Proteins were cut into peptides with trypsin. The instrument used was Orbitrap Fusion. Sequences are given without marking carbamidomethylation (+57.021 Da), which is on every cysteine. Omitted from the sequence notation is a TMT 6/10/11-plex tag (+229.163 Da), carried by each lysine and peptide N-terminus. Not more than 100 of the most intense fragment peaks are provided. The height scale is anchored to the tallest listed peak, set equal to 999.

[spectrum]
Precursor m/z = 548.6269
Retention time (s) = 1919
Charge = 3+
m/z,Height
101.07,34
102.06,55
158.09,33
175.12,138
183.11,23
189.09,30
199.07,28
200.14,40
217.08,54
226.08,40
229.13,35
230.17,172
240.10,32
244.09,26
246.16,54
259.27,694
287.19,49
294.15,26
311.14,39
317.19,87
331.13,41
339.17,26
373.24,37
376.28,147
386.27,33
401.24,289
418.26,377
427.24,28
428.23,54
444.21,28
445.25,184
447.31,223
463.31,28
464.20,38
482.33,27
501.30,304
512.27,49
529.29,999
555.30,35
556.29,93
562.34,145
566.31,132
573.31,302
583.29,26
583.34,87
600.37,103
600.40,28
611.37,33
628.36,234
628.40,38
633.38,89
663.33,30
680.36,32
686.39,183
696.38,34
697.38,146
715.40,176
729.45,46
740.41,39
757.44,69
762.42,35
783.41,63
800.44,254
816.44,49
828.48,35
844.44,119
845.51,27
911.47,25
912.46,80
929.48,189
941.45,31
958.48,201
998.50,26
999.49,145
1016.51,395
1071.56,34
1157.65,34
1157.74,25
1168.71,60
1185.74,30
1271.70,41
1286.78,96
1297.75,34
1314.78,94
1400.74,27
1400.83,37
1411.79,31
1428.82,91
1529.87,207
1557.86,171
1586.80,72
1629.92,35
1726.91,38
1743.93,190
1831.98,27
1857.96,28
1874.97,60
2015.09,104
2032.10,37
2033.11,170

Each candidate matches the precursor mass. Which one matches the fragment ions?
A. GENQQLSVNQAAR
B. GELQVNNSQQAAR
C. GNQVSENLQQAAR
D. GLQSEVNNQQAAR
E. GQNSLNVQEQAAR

C, sequence GNQVSENLQQAAR. A count of matched b and y ions gives 5 for A, 7 for B, 17 for C, 7 for D and 6 for E.

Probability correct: 0.99
Peak assignments: immonium Q (101.07); immonium E (102.06); y1-NH3 (158.09); y1 (175.12); SE-CO internal (189.09); SE-H2O internal (199.07); SE internal (217.08); EN-H2O internal (226.08); y2-NH3 (229.13); cleaved tag (230.17); EN internal (244.09); y2 (246.16); b1 (287.19); y3 (317.19); SEN internal (331.13); a2 (373.24); b2 (401.24); y4-H2O (427.24); y4-NH3 (428.23); QVSE internal (444.21); y4 (445.25); a3 (501.30); b3-NH3 (512.27); b3 (529.29); y5-NH3 (556.29); y5 (573.31); a4 (600.37); b4 (628.36); y6 (686.39); b5-H2O (697.38); b5 (715.40); y7-NH3 (783.41); y7 (800.44); a6 (816.44); b6 (844.44); y8-H2O (911.47); y8-NH3 (912.46); y8 (929.48); b7-NH3 (941.45); b7 (958.48); y9-H2O (998.50); y9-NH3 (999.49); y9 (1016.51); b8 (1071.56)
Probable second peptide in the scan: RLEEAKENEADAK [z=4] - y1 (376.28); y2 (447.31); y3 (562.34); b3 (628.40); y4 (633.38); b4 (757.44); y5 (762.42); b5 (828.48); b6 (1185.74); b7 (1314.78); b8 (1428.82); b9 (1557.86); b11 (1743.93)